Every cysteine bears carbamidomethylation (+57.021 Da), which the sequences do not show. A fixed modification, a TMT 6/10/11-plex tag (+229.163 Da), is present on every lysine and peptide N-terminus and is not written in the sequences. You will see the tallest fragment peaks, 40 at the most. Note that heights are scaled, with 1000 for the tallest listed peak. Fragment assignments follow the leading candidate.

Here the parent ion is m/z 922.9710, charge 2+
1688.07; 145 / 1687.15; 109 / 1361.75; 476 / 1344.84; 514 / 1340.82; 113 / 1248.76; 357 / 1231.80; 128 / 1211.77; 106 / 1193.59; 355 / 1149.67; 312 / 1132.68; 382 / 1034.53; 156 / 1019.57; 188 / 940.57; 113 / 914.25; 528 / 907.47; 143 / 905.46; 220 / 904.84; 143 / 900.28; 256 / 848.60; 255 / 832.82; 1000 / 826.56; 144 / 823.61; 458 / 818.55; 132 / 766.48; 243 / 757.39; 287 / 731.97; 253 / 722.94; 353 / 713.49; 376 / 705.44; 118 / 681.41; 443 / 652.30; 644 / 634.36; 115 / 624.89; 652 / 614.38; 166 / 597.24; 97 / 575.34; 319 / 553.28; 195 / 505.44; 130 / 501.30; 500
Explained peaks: 597.24: y5, 1193.59: y10, 553.28: b3, 652.30: b4, 848.60: b6, 1034.53: b7, 1149.67: b8, 575.34: b8^2, 1248.76: b9, 624.89: b9^2, 1361.75: b10, 681.41: b10^2, 731.97: b11^2, 634.36: b4-H2O, 914.25: parent-H2O^2
Plausible peptides:
1. GHEVPVWDVLTSNY	very strong, 99%
Modifications: only the fixed ones; Chemical formula: C82[13C]4H126N19[15N]O25; Monoisotopic mass: 1843.9308 Da; Precursor mass error: -1.8 ppm; Explained intensity: 44%; Bond coverage: 8 of 13; Protein's organism: Rattus norvegicus; Precursor neutral mass: 1843.927 Da; Cleavage: one end was not made by the enzyme; Residues whose order the peaks leave open: G1-E3, P5-V6, S12-Y14

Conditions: The analysed material came from Rattus norvegicus. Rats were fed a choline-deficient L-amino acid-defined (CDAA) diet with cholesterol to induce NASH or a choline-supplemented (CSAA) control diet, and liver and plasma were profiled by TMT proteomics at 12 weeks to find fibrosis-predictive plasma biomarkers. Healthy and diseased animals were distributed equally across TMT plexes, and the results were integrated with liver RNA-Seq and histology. The sample: strain: Han Wistar (RjHan:WI); time: 12 weeks on diet; diet: CDAA and CSAA animals mixed in one TMT plex. Digest: trypsin. Note that the data were acquired on Orbitrap Fusion Lumos with CID fragmentation. Fragment m/z values are accurate only to about 0.5.